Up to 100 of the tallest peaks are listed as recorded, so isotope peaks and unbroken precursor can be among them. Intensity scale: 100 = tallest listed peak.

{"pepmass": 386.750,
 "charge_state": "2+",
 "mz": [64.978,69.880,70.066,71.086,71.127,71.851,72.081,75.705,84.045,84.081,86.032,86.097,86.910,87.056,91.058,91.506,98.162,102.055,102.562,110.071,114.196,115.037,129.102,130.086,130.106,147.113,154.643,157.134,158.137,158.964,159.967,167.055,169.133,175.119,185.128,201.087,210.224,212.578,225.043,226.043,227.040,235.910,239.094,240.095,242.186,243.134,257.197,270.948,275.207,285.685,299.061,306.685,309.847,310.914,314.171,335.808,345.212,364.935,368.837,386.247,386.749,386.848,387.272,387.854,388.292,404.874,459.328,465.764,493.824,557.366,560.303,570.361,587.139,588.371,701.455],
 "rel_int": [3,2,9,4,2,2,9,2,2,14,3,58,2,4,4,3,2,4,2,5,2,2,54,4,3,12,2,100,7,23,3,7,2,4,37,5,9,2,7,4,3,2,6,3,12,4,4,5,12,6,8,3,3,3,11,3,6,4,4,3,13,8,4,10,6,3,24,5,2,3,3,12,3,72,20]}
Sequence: ALEALKK [65%] / AIEAIKK [35%]
These differ only by I and L, which have the same mass.
Neutral mass: 771.485 Da
Identified fragments, taking the likeliest candidate:
157.13 → a2
588.37 → y5
86.10 → imm. L/I
129.10 → y1-H2O
185.13 → b2
459.33 → y4
701.46 → y6
84.08 → imm. K-NH3
386.75 → parent++
242.19 → LK internal
147.11 → y1
570.36 → y5-H2O
275.21 → y2
314.17 → b3
158.14 → a2 M+1
285.69 → y5-H2O++
201.09 → EA internal
102.06 → imm. E
130.09 → y1-NH3
243.13 → LE internal
257.20 → y2-H2O
130.11 → y1-H2O M+1
84.05 → imm. E-H2O

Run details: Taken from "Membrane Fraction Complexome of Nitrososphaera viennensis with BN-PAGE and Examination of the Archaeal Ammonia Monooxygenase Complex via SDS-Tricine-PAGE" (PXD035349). The material is from Nitrososphaera viennensis EN76. Conditions of this sample: strain: EN76; material: membrane fraction; medium: freshwater medium with ammonium chloride and pyruvate; setting: continuous bioreactor culture; extract: n-dodecyl-beta-D-maltoside solubilised membrane proteins, gel bands. Peptides were produced with trypsin as the protease. Recorded on Q Exactive HF. The software merged each recognised isotope cluster into one peak at charge 1.